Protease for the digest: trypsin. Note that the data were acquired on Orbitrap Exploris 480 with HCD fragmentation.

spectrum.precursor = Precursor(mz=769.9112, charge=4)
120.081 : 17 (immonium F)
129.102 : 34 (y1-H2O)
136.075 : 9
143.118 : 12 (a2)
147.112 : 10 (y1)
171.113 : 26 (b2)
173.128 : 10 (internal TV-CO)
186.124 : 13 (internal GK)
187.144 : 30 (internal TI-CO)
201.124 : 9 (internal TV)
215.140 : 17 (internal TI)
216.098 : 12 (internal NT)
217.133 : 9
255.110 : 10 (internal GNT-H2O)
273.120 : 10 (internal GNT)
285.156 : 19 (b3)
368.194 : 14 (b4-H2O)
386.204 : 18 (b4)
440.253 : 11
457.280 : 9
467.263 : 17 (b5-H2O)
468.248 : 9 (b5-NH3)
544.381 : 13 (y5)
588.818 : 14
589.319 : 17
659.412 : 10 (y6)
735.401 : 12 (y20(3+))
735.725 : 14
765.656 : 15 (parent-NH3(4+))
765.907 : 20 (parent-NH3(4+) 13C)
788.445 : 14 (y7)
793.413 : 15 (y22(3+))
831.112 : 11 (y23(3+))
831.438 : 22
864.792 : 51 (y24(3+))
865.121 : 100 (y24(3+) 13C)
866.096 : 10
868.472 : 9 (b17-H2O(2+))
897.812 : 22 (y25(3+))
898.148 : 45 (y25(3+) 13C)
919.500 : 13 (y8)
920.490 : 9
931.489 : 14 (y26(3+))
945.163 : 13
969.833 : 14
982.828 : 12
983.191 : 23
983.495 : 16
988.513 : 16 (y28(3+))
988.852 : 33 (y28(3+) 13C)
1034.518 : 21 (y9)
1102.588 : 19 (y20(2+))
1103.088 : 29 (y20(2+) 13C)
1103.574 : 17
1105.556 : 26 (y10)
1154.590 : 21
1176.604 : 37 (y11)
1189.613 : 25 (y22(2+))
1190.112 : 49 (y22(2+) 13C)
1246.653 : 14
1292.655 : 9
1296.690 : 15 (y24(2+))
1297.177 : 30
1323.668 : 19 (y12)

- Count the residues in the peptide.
  Residues: 29.

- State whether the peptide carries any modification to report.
  No, nothing to report.

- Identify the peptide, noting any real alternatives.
  LGNTVTIACPDKELGKLFAADMEDVLGKK (confident, 99%)